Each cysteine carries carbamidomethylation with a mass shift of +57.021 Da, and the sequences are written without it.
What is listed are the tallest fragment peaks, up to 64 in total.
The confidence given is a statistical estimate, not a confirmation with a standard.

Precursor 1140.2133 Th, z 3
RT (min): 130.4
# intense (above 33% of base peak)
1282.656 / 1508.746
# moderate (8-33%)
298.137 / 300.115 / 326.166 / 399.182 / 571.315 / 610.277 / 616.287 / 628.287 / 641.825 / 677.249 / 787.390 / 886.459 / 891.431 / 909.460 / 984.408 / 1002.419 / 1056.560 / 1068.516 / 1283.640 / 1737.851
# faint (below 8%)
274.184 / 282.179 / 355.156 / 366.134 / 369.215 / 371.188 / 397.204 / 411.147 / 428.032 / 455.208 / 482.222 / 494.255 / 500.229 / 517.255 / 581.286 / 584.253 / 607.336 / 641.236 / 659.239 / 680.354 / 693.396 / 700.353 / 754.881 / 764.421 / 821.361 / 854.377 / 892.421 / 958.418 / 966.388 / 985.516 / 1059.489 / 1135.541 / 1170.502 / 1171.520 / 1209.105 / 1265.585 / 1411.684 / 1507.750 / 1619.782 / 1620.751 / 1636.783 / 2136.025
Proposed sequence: EESTETPDIPAIPSDVTQPQ(+0.98)PEAVVSEPAEVR (confidence 90%)
Modifications: deamidation on Q20 | Elemental formula: C146H232N36O58 | Calculated monoisotopic mass: 3417.6311 Da | Error: -3.8 ppm | Matched intensity: 73% | Protein: Microtubule-associated protein 2 (Map2, P15146) | Protein positions: 1209-1240 | Taxon: Rattus norvegicus | Order not fixed by the main ion series: E1-T6, P7-I9, P10-A11, P13-V16, T17-Q18, P21-E22, P28-E30, V31-R32
Peak labels:
274.184	y2
571.315	y5
700.353	y6
787.390	y7
886.459	y8
985.516	y9
1056.560	y10
1282.656	y12
641.825	y12++
1411.684	y13
1508.746	y14
754.881	y14++
1737.851	y16
2136.025	y20
1068.516	y20++
1209.105	y23++
677.249	b6
1002.419	b9
1170.502	b11
1619.782	y15-NH3
1636.783	y31-NH3++
659.239	b6-H2O
984.408	b9-H2O
1265.585	b12-H2O
282.179	int IPA
298.137	int PEA
300.115	int PSD
326.166	int PDI
355.156	int QPQ(+0.98)
397.204	int DIPA
399.182	int PSDV
494.255	int PDIPA
500.229	int PSDVT
581.286	int PAIPSD
607.336	int PDIPAI
628.287	int PSDVTQ

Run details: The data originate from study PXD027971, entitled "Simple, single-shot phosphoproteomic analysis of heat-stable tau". The study covers Macaca mulatta and Rattus norvegicus. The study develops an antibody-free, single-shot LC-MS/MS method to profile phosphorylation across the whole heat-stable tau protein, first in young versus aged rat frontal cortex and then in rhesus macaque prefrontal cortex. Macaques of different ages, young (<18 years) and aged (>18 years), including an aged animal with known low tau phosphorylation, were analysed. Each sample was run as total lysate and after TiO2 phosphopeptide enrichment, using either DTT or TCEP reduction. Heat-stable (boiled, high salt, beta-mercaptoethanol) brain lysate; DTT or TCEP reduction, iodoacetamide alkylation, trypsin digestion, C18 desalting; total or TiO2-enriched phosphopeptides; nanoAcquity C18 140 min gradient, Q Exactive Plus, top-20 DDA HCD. Enzyme used for proteolysis: trypsin.